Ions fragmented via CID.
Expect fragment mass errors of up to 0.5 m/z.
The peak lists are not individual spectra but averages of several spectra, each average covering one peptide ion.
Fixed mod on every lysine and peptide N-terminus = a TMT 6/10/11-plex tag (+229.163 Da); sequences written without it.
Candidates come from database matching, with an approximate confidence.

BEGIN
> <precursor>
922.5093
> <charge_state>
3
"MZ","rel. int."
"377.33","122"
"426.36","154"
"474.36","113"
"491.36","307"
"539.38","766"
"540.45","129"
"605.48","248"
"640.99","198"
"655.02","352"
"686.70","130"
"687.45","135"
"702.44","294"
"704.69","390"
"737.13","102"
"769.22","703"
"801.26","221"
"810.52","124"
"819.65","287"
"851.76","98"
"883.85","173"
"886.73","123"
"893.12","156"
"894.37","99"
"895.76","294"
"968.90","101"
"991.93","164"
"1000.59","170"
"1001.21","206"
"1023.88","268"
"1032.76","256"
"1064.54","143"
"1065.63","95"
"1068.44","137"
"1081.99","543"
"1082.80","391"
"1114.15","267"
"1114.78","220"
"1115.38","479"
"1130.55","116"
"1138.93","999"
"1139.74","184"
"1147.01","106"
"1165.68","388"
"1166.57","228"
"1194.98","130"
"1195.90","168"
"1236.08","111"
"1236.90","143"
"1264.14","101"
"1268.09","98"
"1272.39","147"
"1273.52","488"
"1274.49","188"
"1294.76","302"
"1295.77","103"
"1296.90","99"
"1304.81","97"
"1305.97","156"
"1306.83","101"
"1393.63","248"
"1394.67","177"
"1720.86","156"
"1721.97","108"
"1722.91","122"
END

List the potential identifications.
M[+15.9949]IPTKPMVVETFSQYPPLGR (85%) / MIPTKPM[+15.9949]VVETFSQYPPLGR (15%)

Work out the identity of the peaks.
1138.93 (y18^2), 539.38 (y5), 1273.52 (b7), 1165.68 (y10), 1294.76 (y11), 702.44 (y6), 1114.15 (b15^2), 1032.76 (b14^2), 1393.63 (y12), 1166.57 (y10 13C), 801.26 (b10^2), 1274.49 (b7 13C), 1394.67 (y12 13C), 1720.86 (y15), 1064.54 (y9), 540.45 (y5 13C), 377.33 (b1), 1721.97 (y15 13C), 1295.77 (y11 13C), 968.90 (b13^2), 1268.09 (b18^2), 851.76 (b11^2), 1065.63 (y9 13C)

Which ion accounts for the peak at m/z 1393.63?
Peak m/z 1393.63 -> y12: the last 12 residues (VETFSQYPPLGR), charge 1+.